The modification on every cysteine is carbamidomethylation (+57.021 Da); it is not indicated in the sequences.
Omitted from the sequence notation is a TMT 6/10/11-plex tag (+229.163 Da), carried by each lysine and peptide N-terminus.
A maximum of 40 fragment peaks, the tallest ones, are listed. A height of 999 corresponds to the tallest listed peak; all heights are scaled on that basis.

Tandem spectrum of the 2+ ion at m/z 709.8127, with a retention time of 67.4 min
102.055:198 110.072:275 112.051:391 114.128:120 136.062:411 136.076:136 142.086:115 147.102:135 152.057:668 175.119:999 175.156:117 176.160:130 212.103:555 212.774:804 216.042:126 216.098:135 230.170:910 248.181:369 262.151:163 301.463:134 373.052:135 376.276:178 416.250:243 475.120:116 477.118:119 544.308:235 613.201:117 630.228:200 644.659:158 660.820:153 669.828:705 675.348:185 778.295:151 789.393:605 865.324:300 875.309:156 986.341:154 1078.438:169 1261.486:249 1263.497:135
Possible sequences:
- WQMNPY[+79.9663]DR (0.99)
Modifications: phosphorylation on Y6 | Elemental formula: C57[13C]4H89N15[15N]O19PS | Matched intensity: 37% | Backbone bonds with an ion: 5 of 7 | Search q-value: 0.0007 | From protein: ATP-dependent RNA helicase DDX1 (DDX1, Q92499) | Protein's organism: Homo sapiens | Measured neutral mass: 1417.611 Da
Peak identities:
136.076,imm Y
175.119,y1
216.042,imm Y(ph)
230.170,tag ion
416.250,b1
544.308,b2
613.201,y4-NH3
630.228,y4
660.820,precursor-H3PO4(2+)
675.348,b3
789.393,b4
875.309,y6
986.341,y7-NH3

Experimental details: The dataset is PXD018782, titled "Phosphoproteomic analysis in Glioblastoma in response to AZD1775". Taxon: Homo sapiens. Conditions of this sample: strain: patient-derived xenograft line GBM22; material: glioblastoma xenograft tumour tissue; health: glioblastoma; method: TMT6plex labelling. Digested with trypsin. For these spectra the fragmentation method was HCD.